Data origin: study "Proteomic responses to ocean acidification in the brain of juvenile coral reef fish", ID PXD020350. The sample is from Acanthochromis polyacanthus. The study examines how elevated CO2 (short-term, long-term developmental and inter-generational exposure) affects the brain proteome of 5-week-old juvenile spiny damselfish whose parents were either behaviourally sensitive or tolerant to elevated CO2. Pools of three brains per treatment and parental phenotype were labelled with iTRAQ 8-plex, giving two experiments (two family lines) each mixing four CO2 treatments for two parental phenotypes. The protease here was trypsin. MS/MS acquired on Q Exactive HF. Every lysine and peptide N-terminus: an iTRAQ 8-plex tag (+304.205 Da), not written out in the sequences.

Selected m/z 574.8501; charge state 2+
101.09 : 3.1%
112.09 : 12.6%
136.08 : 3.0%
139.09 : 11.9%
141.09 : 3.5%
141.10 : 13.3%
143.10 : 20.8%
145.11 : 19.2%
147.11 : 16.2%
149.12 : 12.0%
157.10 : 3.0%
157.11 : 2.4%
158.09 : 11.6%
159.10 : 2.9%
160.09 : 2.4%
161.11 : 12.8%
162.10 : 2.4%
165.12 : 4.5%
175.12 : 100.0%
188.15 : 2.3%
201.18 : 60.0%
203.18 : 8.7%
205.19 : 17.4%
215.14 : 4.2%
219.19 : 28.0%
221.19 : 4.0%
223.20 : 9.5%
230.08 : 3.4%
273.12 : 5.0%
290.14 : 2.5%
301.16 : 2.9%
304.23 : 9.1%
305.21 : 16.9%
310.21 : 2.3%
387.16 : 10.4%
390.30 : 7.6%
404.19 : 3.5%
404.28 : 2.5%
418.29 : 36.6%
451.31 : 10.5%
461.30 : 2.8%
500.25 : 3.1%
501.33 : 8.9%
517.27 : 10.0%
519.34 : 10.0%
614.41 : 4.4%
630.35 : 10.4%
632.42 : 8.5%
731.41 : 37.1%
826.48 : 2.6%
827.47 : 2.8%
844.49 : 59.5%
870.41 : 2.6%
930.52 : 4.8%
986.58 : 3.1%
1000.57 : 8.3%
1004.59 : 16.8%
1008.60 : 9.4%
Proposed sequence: LTILNDR
Estimated probability: 99%
Alternative assignments: none
Mods: only the fixed ones; Chemical formula: C43[13C]7H89N14[15N]O15; Calculated monoisotopic mass: 1147.6868 Da; Error: -1.0 ppm; Cleavages seen: 6 of 6
Peak assignments: {"Imm-R-NH3": 112.09, "y1-NH3": 158.09, "y1": 175.12, "y2-NH3": 273.12, "y2": 290.14, "cleaved tag": 305.21, "y3-NH3": 387.16, "a1": 390.30, "y3": 404.19, "b1": 418.29, "y4-NH3": 500.25, "b2-H2O": 501.33, "y4": 517.27, "b2": 519.34, "b3-H2O": 614.41, "y5": 630.35, "b3": 632.42, "y6": 731.41}